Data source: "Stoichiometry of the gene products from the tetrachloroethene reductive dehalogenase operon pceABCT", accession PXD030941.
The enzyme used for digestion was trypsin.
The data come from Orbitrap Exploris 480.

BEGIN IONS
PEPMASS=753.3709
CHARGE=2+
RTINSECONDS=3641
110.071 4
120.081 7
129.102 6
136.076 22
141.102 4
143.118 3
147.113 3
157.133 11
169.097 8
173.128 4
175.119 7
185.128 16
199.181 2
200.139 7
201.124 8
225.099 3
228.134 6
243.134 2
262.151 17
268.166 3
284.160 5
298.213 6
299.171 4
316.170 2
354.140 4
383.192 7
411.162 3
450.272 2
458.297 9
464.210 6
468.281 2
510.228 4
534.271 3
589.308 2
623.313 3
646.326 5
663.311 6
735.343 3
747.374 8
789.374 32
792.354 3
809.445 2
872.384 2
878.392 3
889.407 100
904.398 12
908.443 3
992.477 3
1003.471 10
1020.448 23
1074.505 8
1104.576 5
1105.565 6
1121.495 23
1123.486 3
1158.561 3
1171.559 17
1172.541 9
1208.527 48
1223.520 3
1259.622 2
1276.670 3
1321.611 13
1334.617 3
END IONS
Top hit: ALLSTMPEEEVMR
Confidence in the match: very high, 99%
Monoisotopic mass: 1504.7266 Da; Precursor error: +0.5 ppm; Explained intensity: 49%; Backbone bonds with an ion: 9 of 12
Labelled peaks: 157.133 = a2+, 173.128 = internal LS-CO, 175.119 = y1+, 185.128 = b2+, 201.124 = internal LS, 298.213 = b3+, 468.281 = b5-H2O+, 534.271 = y4+, 663.311 = y5+, 792.354 = y6+, 872.384 = y7-NH3+, 889.407 = y7+, 1020.448 = y8+, 1121.495 = y9+, 1208.527 = y10+, 1321.611 = y11+